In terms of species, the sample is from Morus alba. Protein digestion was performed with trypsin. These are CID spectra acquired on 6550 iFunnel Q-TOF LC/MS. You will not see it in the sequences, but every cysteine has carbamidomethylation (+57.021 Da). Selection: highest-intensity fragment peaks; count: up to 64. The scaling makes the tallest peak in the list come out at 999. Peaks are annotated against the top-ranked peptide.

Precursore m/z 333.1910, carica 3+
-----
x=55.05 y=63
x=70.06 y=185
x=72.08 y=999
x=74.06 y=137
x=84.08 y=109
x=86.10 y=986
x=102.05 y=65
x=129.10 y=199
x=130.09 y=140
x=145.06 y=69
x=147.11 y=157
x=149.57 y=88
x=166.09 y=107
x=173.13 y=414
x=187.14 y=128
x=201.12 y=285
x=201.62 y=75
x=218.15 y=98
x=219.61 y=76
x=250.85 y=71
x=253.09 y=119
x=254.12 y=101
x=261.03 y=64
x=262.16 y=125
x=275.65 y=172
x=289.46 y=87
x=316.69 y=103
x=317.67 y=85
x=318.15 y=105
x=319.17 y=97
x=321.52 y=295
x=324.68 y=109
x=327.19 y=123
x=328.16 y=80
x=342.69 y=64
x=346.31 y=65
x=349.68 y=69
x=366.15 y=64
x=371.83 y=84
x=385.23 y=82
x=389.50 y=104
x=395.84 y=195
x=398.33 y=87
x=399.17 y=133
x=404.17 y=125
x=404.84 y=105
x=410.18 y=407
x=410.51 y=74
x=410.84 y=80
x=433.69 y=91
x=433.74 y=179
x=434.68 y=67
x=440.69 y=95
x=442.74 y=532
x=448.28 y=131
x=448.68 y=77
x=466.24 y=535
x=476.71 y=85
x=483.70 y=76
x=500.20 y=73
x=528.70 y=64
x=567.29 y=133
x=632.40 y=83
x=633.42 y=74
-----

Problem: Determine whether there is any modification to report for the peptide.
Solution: Modifications to report: none.

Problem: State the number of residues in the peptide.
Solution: It has 9 residues.

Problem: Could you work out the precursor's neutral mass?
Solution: 996.551 Da, the result of (m/z minus 1.00728) times 3.

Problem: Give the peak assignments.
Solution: 86.10 (Imm-L/I) | 442.74 (y8++) | 201.12 (a2) | 129.10 (y1-H2O) | 433.74 (y8-H2O++) | 275.65 (b5++) | 147.11 (y1) | 130.09 (y1-NH3) | 74.06 (y1++) | 448.28 (y4) | 327.19 (precursor-H2O+++) | 84.08 (Imm-K-NH3) | 319.17 (b6++) | 632.40 (y6) | 385.23 (y7++)

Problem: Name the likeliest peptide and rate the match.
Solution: IDHALSTIK
Assignment confidence: 0.90